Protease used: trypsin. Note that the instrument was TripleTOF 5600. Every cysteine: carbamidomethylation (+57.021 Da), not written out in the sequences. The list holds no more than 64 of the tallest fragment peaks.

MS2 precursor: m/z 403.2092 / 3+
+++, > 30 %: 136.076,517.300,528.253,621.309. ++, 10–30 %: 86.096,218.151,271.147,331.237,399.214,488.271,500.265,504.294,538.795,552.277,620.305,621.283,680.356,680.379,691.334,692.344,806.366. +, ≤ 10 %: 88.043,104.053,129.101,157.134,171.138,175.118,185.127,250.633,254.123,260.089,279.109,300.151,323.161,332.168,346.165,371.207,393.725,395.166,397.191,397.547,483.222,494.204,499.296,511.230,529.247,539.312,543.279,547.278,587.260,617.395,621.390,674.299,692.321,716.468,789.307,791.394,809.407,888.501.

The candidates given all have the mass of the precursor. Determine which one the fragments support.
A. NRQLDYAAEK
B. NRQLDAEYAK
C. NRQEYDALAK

NRQEYDALAK, candidate C. Matched b and y ions per candidate: 4 for A, 5 for B and 10 for C.

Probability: 0.99
Labelled peaks: 218.151 -> y(2), 331.237 -> y(3), 517.300 -> y(5), 680.356 -> y(6), 809.407 -> y(7), 547.278 -> y(9)++, 271.147 -> b(2), 399.214 -> b(3), 528.253 -> b(4), 346.165 -> b(5)++, 499.296 -> y(5)-H2O, 500.265 -> y(5)-NH3, 332.168 -> y(6)-NH3++, 791.394 -> y(7)-H2O, 254.123 -> b(2)-NH3, 511.230 -> b(4)-NH3, 674.299 -> b(5)-NH3, 789.307 -> b(6)-NH3, 395.166 -> b(6)-NH3++, 157.134 -> internal AL-CO, 185.127 -> internal AL, 86.096 -> Imm-L/I, 136.076 -> Imm-Y